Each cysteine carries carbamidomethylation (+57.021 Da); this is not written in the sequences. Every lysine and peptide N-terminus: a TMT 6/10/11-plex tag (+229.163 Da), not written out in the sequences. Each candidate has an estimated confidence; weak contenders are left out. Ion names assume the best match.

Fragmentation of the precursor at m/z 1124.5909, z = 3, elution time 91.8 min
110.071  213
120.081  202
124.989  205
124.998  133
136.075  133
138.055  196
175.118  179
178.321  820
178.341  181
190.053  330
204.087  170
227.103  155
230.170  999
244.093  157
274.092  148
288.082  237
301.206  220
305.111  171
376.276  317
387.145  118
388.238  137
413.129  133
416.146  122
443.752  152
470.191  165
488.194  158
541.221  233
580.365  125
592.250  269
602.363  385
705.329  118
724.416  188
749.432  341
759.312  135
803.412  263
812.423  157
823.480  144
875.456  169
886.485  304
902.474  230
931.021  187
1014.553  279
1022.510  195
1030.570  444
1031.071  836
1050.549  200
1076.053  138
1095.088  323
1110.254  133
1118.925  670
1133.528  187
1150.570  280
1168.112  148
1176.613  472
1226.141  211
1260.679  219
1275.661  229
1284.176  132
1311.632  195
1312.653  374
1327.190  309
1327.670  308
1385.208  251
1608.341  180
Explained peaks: 376.276 y1 +K | 580.365 y3 +GF | 724.416 y5 +GS | 823.480 y6 +V | 1030.570 y18^2+ | 301.206 b1 +A | 388.238 b2 +S | 803.412 b6 | 902.474 b7 +V | 1311.632 b10 +FFD | 812.423 b13^2+ +GVR | 1226.141 y21-18^2+ | 1275.661 y22-18^2+ | 120.081 imm F | 230.170 whole tag | 1031.071 y18^2+ iso1
Best match: ASNTAEVFFDGVRVPSENVLGEVGSGFK via the M+1 peak
Confidence in the match: low, 60%
Close rivals: ASNTAEVFFDGVRVPSEN(+0.98)VLGEVGSGFK - very low, 20%
Neutral mass: 3370.751 Da (M+1 peak)

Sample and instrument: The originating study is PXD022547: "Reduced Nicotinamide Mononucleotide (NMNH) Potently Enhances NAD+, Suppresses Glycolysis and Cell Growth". Organism(s): Homo sapiens. Experimental condition: material: cultured cells. Proteins were subjected to digestion with trypsin. Instrument used: Orbitrap Fusion Lumos. Fragmentation used: HCD.